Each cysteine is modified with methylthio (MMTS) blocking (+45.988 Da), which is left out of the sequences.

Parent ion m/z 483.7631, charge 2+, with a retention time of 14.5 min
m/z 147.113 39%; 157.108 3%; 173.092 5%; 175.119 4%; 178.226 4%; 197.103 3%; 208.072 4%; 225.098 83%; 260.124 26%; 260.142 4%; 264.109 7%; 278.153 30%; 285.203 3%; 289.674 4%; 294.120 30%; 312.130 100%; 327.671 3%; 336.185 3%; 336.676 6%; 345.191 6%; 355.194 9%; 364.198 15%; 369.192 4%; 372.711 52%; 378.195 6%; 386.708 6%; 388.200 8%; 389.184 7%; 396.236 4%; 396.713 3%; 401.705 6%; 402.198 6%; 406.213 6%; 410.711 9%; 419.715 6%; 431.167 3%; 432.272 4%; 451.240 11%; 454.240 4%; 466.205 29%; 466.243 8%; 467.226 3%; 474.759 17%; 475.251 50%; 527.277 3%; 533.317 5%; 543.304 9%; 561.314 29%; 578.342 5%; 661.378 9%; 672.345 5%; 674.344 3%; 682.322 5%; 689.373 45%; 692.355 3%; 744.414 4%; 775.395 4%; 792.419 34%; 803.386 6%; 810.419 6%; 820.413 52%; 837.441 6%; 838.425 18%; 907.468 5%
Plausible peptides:
1. RKFEQMK	99%
Mods: none | Calculated monoisotopic mass: 965.5117 Da | Intensity explained: 46% | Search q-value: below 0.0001 | Protein: Polyadenylate-binding protein 1 (Pabpc1, P29341) | Protein positions: 278-284 | Measured neutral mass: 965.512 Da | Residues whose order the peaks leave open: none
What each peak is:
* 147.113 = y1
* 260.142 = y2-H2O
* 278.153 = y2
* 285.203 = b2
* 336.185 = b5-H2O++
* 336.676 = b5-NH3++
* 345.191 = b5++
* 388.200 = y3-H2O
* 389.184 = y3-NH3
* 401.705 = b6-H2O++
* 402.198 = b6-NH3++
* 406.213 = y3
* 410.711 = b6++
* 432.272 = b3
* 474.759 = precursor-H2O++
* 475.251 = precursor-NH3++
* 533.317 = a4
* 543.304 = b4-H2O
* 561.314 = b4
* 661.378 = a5
* 672.345 = b5-NH3
* 682.322 = y5
* 689.373 = b5
* 792.419 = a6
* 803.386 = b6-NH3
* 810.419 = y6
* 820.413 = b6

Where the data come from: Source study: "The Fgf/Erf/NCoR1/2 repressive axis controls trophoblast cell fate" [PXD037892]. The biological source of the sample is Mus musculus. Sample conditions: strain: TSGFP trophoblast stem cell line; material: trophoblast stem cells; genotype: Tbl1x-3xFlag overexpression; treatment: PD0325901; dose: 3 µM; extract: anti-FLAG co-immunoprecipitation of nuclear extract, on-bead digest; method: Orbitrap Fusion Lumos. The protease used was trypsin. Spectra were acquired by HCD fragmentation.